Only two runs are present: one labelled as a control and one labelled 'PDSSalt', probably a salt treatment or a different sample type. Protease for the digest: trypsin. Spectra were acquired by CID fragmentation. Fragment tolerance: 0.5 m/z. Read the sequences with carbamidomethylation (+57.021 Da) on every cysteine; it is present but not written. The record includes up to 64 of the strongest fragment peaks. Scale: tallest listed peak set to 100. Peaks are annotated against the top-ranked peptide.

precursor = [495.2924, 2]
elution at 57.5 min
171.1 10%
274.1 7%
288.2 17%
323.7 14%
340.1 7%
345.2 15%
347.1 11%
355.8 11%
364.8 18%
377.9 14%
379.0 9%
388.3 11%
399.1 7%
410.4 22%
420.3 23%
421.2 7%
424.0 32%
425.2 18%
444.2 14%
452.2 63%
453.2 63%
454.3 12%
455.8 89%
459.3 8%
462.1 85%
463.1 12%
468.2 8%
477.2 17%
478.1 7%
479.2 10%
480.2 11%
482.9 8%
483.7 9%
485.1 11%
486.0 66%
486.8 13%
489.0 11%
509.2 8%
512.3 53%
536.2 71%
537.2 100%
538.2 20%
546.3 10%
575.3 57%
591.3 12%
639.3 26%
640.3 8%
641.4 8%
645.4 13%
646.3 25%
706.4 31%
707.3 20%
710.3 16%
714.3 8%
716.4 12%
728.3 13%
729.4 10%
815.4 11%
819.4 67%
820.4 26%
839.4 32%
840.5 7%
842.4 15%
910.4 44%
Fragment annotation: 274.1 (y2 +VR), 345.2 (y3 +A), 444.2 (y4 +V), 591.3 (y5 +F), 706.4 (y6 +D), 819.4 (y7 +L), 410.4 (y7^2), 171.1 (b2 +AV), 399.1 (b4 +LD), 546.3 (b5 +F), 645.4 (b6 +V), 716.4 (b7 +A), 815.4 (b8 +V), 486.0 (prec-H2O^2), 820.4 (y7 iso1)
ID: AVLDFVAVR (secure)
PTMs: none; Precursor mass error: -0.3 ppm; Matched intensity: 22%; Bonds covered: 7 of 8; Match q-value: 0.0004; Order not shown by the fragments: A1-V2